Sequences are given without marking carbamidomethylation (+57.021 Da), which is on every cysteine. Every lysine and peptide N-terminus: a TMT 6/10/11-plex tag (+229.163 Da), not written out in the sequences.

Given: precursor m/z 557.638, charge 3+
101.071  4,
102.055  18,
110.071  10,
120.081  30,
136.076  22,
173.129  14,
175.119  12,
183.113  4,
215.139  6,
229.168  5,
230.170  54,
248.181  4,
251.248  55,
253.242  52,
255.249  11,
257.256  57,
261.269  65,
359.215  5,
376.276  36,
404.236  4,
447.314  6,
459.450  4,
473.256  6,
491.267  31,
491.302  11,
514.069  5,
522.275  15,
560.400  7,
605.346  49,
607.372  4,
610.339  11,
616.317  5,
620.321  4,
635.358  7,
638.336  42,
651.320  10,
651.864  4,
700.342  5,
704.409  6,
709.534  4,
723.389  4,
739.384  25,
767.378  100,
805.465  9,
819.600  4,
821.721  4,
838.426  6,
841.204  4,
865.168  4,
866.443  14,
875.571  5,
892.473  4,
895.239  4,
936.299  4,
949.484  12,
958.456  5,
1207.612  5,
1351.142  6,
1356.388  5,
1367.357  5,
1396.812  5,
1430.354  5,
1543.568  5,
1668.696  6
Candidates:
#1 SSSFEVTVNDK - very strong
Modified residues: only the fixed ones
Formula: C67[13C]8H121N15[15N]2O25
Share of listed intensity explained: 48%
Bonds covered: 9 of 10
From protein: Selenoprotein W-related protein (MGAL_10B004059, A0A8B6EGA8)
Position in protein: 26-36
Organism: Mytilus galloprovincialis
Order taken from the database: S1-S2
Peak identities:
102.06	E immonium
120.08	F immonium
230.17	whole tag
376.28	y1
404.24	b2
473.26	b3-H2O
491.27	b3
491.30	y2
605.35	y3
610.34	a4
620.32	b4-H2O
638.34	b4
704.41	y4
739.38	a5
767.38	b5
805.47	y5
866.44	b6
949.48	b7-H2O

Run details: Source organism: Mytilus galloprovincialis. The sample: run type: fraction series; material: gills; mixed conditions: control, solvent control (acetone) and TDCPP 10 µg/L at 7 and 28 days; extract: high pH reversed-phase peptide fraction; fraction: fraction 4. Digestion enzyme: trypsin. The spectra were recorded on LTQ Orbitrap Elite.